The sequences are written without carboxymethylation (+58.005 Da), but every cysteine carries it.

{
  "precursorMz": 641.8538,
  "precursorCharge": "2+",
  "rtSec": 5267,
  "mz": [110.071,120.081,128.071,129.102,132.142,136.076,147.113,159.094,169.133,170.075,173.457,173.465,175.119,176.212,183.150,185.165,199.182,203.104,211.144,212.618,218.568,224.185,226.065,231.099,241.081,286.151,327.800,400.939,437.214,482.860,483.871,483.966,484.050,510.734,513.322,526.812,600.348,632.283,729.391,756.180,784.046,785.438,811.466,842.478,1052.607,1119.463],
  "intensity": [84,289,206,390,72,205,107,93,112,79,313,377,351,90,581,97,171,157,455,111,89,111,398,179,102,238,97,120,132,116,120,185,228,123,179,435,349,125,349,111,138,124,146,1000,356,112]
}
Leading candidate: TEPILESPLQR, probability 99%
Molecular formula: C56H95N15O19
Calculated monoisotopic mass: 1281.6929 Da
Error: +0.1 ppm
Cleavages seen: 6 of 10
Protein: TRAF2 and NCK-interacting protein kinase (TNIK, Q9UKE5)
Location: 714-724
Precursor neutral mass: 1281.693 Da
Fragment ions: {"175.12": "y1", "203.10": "a2", "231.10": "b2", "286.15": "y2-NH3", "513.32": "y4", "526.81": "y9++", "600.35": "y5", "729.39": "y6", "842.48": "y7", "1052.61": "y9"}

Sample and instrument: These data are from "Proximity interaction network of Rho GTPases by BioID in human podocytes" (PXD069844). Species sampled: Homo sapiens. Conditions of this sample: material: immortalized podocytes, streptavidin pulldown; treatment: BioID bait Rac1; genotype: nucleotide-free mutant. The peptides result from digestion with trypsin. The mass spectrometer used for acquisition was Orbitrap Fusion.